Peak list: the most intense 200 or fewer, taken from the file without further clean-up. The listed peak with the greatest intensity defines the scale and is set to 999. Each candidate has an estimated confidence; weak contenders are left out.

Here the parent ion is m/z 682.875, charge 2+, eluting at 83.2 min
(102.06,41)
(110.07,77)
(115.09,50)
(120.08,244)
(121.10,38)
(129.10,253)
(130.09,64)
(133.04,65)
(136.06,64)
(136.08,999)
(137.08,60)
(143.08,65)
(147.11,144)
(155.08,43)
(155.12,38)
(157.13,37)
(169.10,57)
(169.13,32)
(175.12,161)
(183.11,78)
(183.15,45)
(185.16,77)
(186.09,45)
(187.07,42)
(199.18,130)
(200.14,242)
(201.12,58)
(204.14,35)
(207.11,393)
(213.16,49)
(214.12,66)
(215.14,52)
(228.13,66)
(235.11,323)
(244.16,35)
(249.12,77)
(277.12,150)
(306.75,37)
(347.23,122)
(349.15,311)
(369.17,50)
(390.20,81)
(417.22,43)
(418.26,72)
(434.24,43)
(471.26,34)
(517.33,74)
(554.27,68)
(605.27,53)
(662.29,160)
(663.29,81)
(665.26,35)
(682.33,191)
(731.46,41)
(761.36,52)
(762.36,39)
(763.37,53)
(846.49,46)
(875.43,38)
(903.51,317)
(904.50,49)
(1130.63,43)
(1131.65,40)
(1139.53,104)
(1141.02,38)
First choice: YANIGDTIVATVK
Estimated probability: 0.99
Modified residues: none
Monoisotopic mass: 1363.7347 Da
Bond coverage: 9 of 12
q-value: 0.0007
Order not fixed by the main ion series: Y1-A2, T7-I8, T11-V12
Fragment annotation: 129.10 y(1)-H2O | 130.09 y(1)-NH3 | 136.08 imm. Y | 137.08 imm. Y+i | 147.11 y(1) | 183.11 internal TV-H2O | 185.16 internal IV-CO | 186.09 internal AN | 200.14 internal NI-CO | 201.12 internal TV | 207.11 a(2) | 213.16 internal IV | 215.14 internal TI | 228.13 internal NI | 235.11 b(2) | 347.23 y(3) | 349.15 b(3) | 418.26 y(4) | 517.33 y(5) | 731.46 y(7) | 846.49 y(8) | 903.51 y(9) | 1130.63 y(11)

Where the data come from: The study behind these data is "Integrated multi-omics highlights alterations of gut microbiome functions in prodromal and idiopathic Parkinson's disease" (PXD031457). The sample: organism: human gut metagenome; material: feces. enzyme=trypsin. Analysis was carried out on Q Exactive HF.